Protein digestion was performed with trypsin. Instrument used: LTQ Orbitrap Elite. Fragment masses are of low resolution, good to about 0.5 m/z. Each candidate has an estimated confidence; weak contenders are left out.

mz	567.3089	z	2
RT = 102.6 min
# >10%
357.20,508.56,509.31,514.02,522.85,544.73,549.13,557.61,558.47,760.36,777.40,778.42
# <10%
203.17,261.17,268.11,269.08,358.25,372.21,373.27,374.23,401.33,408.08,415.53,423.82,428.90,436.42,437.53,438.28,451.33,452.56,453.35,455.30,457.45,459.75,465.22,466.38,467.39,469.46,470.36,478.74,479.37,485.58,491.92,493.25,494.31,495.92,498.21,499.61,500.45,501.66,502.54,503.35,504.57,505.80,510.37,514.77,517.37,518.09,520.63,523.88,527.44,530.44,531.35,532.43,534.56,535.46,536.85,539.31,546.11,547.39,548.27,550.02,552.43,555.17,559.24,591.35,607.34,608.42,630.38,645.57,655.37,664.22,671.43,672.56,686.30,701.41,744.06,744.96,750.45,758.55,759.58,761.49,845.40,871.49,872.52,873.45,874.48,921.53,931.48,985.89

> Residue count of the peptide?
The peptide is 12 residues long.

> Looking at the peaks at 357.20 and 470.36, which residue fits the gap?
The observed gap, 113.16, agrees with the residue mass of leucine or isoleucine (L/I), 113.08.

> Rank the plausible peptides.
1. GHNGLQGLPGLA - 98%

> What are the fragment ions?
777.40 = b8 | 522.85 = b11^2 | 357.20 = y4 | 778.42 = b8 iso1 | 514.02 = b11-H2O^2 | 558.47 = precursor-H2O^2 | 509.31 = y6-H2O | 760.36 = b8-NH3 | 466.38 = b10^2 | 607.34 = b6 | 358.25 = y4 iso1 | 527.44 = y6 | 761.49 = b8-NH3 iso1 | 931.48 = b10 | 655.37 = y7 | 470.36 = y5 | 510.37 = y6-H2O iso1 | 608.42 = b6 iso1

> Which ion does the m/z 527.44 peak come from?
m/z 527.44 is y6: the last 6 residues (GLPGLA), charge 1+.

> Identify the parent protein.
Alpha2 chain of type I collagen (COL1A2, A0A1S7J1Y9), residues 1024 to 1035.

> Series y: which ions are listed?
y4, y5, y6 and y7.

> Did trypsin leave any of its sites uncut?
The peptide contains none.